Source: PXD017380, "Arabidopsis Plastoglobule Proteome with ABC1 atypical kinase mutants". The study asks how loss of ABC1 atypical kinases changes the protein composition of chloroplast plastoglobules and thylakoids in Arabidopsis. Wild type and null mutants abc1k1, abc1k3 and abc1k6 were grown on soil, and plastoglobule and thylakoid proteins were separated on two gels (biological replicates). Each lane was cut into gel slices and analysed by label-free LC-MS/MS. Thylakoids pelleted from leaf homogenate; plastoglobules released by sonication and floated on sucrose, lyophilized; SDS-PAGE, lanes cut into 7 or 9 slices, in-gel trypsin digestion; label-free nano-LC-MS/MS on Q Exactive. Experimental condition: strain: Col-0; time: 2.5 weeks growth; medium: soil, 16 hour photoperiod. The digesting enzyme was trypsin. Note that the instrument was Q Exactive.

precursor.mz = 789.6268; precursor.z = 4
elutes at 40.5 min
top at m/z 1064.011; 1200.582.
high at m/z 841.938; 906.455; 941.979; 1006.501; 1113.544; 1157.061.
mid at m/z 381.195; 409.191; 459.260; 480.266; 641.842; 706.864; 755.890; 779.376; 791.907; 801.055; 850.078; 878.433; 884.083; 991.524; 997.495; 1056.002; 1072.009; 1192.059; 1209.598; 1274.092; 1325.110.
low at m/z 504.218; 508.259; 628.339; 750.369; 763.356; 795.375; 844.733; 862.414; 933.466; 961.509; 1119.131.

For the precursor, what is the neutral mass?
3154.478 Da. Working: subtract the proton mass 1.00728 from the m/z, then multiply by 4.

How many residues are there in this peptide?
The peptide has 28 residues.

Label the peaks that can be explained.
m/z 381.20: a4
m/z 409.19: b4
m/z 459.26: y4
m/z 480.27: a5
m/z 508.26: b5
m/z 641.84: y10(2+)
m/z 755.89: y12(2+)
m/z 779.38: b8-64
m/z 841.94: y14(2+)
m/z 906.46: y15(2+)
m/z 933.47: y16-17(2+)
m/z 941.98: y16(2+)
m/z 997.50: y17-18(2+)
m/z 1006.50: y17(2+)
m/z 1064.01: y18(2+)
m/z 1113.54: y19(2+)
m/z 1157.06: y20(2+)
m/z 1192.06: y21-17(2+)
m/z 1200.58: y21(2+)
m/z 1274.09: y22(2+)

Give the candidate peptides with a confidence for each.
{"GFGFVTM(ox)SSVDEAETAVEKFNRYDLNGR": "99%"}

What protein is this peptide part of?
31 kDa ribonucleoprotein, chloroplastic (CP31A, Q04836), residues 192 to 219; it is shared, with other genes numbering 2.

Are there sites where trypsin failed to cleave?
2 missed, following K19 and R22.